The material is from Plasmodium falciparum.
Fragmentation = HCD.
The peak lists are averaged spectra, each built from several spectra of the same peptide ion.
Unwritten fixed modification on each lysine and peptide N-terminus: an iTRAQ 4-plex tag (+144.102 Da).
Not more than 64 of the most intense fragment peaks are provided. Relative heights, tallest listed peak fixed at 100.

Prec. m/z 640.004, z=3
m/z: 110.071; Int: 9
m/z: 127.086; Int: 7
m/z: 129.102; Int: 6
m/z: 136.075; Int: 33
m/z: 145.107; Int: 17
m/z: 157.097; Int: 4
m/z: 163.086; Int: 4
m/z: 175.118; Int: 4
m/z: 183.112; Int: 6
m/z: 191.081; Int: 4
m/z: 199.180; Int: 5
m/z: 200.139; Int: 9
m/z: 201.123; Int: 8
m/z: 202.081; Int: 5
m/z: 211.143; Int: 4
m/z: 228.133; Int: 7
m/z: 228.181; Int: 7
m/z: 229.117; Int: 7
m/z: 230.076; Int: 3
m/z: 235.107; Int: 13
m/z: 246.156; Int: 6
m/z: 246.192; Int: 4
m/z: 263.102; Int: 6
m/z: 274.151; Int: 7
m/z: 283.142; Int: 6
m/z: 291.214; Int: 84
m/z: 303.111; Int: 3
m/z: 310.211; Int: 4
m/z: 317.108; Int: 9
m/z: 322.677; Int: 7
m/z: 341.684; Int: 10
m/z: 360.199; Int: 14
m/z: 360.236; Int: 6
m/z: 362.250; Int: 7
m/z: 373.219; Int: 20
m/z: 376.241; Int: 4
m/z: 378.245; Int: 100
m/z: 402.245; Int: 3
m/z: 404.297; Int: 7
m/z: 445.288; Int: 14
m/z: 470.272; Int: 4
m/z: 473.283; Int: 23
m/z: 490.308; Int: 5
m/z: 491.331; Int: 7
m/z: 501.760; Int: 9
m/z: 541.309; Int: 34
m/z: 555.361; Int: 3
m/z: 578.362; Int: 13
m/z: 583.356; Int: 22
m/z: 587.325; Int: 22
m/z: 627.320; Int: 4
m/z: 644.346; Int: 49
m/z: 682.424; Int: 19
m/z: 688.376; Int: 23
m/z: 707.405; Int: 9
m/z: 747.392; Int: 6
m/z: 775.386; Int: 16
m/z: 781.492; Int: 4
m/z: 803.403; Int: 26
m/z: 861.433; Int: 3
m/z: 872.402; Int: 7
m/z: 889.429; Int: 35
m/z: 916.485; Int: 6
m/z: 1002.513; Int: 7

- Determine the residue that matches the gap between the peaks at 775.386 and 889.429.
  The distance between the peaks is 114.043, which fits the residue mass of asparagine (N), 114.043.

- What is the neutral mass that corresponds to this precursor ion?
  Mass (neutral) 1916.990 Da, computed as (m/z − 1.00728) × 3.

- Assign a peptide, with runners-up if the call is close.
  TNLNGMNLIDFYSK
Confidence in the match: 99%

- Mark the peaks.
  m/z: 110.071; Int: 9 ?
m/z: 127.086; Int: 7 ?
m/z: 129.102; Int: 6 ?
m/z: 136.075; Int: 33 Y immonium
m/z: 145.107; Int: 17 cleaved tag
m/z: 157.097; Int: 4 ?
m/z: 163.086; Int: 4 ?
m/z: 175.118; Int: 4 ?
m/z: 183.112; Int: 6 ?
m/z: 191.081; Int: 4 ?
m/z: 199.180; Int: 5 ?
m/z: 200.139; Int: 9 int. NL-CO
m/z: 201.123; Int: 8 int. ID-CO
m/z: 202.081; Int: 5 ?
m/z: 211.143; Int: 4 ?
m/z: 228.133; Int: 7 int. NL
m/z: 228.181; Int: 7 ?
m/z: 229.117; Int: 7 int. ID
m/z: 230.076; Int: 3 ?
m/z: 235.107; Int: 13 int. DF-CO
m/z: 246.156; Int: 6 b1
m/z: 246.192; Int: 4 ?
m/z: 263.102; Int: 6 int. DF
m/z: 274.151; Int: 7 ?
m/z: 283.142; Int: 6 ?
m/z: 291.214; Int: 84 y1
m/z: 303.111; Int: 3 int. NGM
m/z: 310.211; Int: 4 ?
m/z: 317.108; Int: 9 ?
m/z: 322.677; Int: 7 ?
m/z: 341.684; Int: 10 ?
m/z: 360.199; Int: 14 b2
m/z: 360.236; Int: 6 y2-H2O
m/z: 362.250; Int: 7 ?
m/z: 373.219; Int: 20 ?
m/z: 376.241; Int: 4 ?
m/z: 378.245; Int: 100 y2
m/z: 402.245; Int: 3 ?
m/z: 404.297; Int: 7 ?
m/z: 445.288; Int: 14 a3
m/z: 470.272; Int: 4 ?
m/z: 473.283; Int: 23 b3
m/z: 490.308; Int: 5 ?
m/z: 491.331; Int: 7 ?
m/z: 501.760; Int: 9 ?
m/z: 541.309; Int: 34 y3
m/z: 555.361; Int: 3 ?
m/z: 578.362; Int: 13 ?
m/z: 583.356; Int: 22 ?
m/z: 587.325; Int: 22 b4
m/z: 627.320; Int: 4 b5-NH3
m/z: 644.346; Int: 49 b5
m/z: 682.424; Int: 19 ?
m/z: 688.376; Int: 23 y4
m/z: 707.405; Int: 9 ?
m/z: 747.392; Int: 6 a6
m/z: 775.386; Int: 16 b6
m/z: 781.492; Int: 4 ?
m/z: 803.403; Int: 26 y5
m/z: 861.433; Int: 3 a7
m/z: 872.402; Int: 7 b7-NH3
m/z: 889.429; Int: 35 b7
m/z: 916.485; Int: 6 y6
m/z: 1002.513; Int: 7 b8

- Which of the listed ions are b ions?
  b1, b2, b3, b4, b5, b6, b7 and b8.

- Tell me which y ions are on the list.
  y1, y2, y3, y4, y5 and y6.